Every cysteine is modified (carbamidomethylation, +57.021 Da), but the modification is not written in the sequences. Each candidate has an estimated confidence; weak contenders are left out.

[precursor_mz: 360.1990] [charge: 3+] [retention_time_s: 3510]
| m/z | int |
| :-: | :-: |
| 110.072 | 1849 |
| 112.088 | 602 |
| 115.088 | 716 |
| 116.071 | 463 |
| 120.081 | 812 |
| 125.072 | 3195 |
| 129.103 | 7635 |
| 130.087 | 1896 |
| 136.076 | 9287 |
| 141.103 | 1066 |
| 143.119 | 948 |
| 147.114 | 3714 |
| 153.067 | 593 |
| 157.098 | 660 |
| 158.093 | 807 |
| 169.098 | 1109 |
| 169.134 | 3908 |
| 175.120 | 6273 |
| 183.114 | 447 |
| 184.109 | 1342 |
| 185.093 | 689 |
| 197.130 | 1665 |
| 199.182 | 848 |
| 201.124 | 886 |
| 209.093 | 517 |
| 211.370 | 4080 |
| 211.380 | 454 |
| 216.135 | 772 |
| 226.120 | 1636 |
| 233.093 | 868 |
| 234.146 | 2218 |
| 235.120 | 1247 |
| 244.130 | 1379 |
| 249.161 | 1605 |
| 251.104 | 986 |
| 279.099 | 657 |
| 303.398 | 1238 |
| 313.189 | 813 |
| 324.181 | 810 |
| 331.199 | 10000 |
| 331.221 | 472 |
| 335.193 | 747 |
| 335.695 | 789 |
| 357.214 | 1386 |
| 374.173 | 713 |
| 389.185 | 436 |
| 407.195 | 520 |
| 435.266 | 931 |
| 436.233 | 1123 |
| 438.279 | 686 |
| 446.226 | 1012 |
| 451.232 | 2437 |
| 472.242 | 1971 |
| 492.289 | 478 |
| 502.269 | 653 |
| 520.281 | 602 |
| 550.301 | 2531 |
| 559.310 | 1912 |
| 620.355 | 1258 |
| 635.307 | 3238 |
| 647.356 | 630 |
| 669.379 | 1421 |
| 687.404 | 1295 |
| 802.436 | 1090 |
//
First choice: LYDKIDPSK
Conf.: 99%
Molecular formula: C49H79N11O16 | Precursor mass error: +4.2 ppm | Backbone bonds with an ion: 7 of 8 | Precursor neutral mass: 1077.575 Da
Fragment assignments: 147.114 = y1 | 234.146 = y2 | 331.199 = y3 | 446.226 = y4 | 559.310 = y5 | 687.404 = y6 | 802.436 = y7 | 520.281 = b4 | 129.103 = y1-H2O | 130.087 = y1-NH3 | 216.135 = y2-H2O | 313.189 = y3-H2O | 157.098 = y3-H2O²⁺ | 335.695 = y6-NH3²⁺ | 374.173 = b3-H2O | 502.269 = b4-H2O | 249.161 = a2 | 357.214 = internal-DKI | 407.195 = internal-YDK | 472.242 = internal-DKID | 136.076 = immonium Y

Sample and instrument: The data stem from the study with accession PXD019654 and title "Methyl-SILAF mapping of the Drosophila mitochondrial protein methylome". Biological source: Drosophila melanogaster. Proteins were proteolysed with trypsin. The data were collected using HCD fragmentation.